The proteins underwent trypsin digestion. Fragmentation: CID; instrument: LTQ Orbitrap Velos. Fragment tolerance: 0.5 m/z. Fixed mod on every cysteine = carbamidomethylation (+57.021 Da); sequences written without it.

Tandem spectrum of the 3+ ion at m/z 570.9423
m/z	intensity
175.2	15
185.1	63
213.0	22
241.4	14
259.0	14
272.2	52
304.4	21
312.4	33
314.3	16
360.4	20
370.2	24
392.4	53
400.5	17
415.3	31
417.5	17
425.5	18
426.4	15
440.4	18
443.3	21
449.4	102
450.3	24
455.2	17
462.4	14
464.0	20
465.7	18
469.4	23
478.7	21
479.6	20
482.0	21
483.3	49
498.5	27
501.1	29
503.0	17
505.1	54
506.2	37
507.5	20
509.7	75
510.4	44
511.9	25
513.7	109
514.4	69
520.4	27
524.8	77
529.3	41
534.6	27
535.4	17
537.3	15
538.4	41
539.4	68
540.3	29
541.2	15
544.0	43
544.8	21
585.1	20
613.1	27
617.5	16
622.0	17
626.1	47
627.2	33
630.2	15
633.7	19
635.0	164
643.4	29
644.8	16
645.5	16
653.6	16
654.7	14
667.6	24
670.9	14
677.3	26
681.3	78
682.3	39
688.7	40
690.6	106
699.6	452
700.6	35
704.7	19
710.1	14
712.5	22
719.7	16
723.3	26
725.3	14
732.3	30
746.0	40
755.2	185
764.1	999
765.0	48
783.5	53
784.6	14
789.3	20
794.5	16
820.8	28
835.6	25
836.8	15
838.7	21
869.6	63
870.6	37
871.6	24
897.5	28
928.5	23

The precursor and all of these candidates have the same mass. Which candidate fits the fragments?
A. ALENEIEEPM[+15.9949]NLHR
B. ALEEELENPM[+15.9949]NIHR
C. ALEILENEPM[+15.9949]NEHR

The answer is B. Matched b and y ion counts: 13 for A, 18 for B and 11 for C.

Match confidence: confident
Annotation:
185.1,b2+
443.3,b4+
449.4,y7++
513.7,y8++ or b9++
539.4,y4+
540.3,y4+ isotope
635.0,y10++ or b11-H2O++
690.6,y11-H2O++
699.6,y11++
755.2,y12-H2O++
764.1,y12++
783.5,y6+
784.6,y6+ isotope
897.5,y7+
928.5,b8+